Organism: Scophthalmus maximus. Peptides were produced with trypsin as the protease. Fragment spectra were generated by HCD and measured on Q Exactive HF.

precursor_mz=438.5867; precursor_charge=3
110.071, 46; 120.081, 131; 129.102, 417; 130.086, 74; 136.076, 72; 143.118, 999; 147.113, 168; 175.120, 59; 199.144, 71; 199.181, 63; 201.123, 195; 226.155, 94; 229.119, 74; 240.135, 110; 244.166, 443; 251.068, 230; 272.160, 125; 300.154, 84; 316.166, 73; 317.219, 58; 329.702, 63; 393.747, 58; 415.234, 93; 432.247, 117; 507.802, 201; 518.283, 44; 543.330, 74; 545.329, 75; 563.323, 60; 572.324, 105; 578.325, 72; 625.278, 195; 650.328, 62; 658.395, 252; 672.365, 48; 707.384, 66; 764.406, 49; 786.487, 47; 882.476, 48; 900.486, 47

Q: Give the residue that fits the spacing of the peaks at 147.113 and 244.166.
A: Measured gap 97.053 versus residue mass 97.053: a match to proline (P).

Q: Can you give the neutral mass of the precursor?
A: 1312.738 Da, calculated as (m/z − 1.00728) × 3.

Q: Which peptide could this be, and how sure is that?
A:
- [+57.0215]-IEVEKPFAVPK, 85%
- something else, 15%

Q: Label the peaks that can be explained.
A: 120.081 (immonium F) | 129.102 (y1-H2O) | 130.086 (y1-NH3) | 143.118 (a1) | 147.113 (y1) | 201.123 (int EV-CO) | 226.155 (y2-H2O) | 229.119 (int EV) | 244.166 (y2) | 272.160 (a2) | 300.154 (b2) | 316.166 (int PFA) | 329.702 (y6 2+) | 393.747 (y7 2+) | 415.234 (int PFAV) | 507.802 (y9 2+) | 563.323 (y10-H2O 2+) | 572.324 (y10 2+) | 658.395 (y6) | 786.487 (y7) | 882.476 (b7-H2O) | 900.486 (b7)

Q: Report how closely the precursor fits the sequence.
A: theoretical_mz=438.5870; error=-0.6 ppm.

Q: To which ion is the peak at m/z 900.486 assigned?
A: The ion observed at m/z 900.486 is b7. It represents the first 7 residues (IEVEKPF), charge 1+.

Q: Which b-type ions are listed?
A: b2 and b7.

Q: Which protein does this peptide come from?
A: peptidylprolyl isomerase (SMAX5B_005108, A0A2U9BVW0), residues 506 to 516 (not unique: other genes encoding it, 1).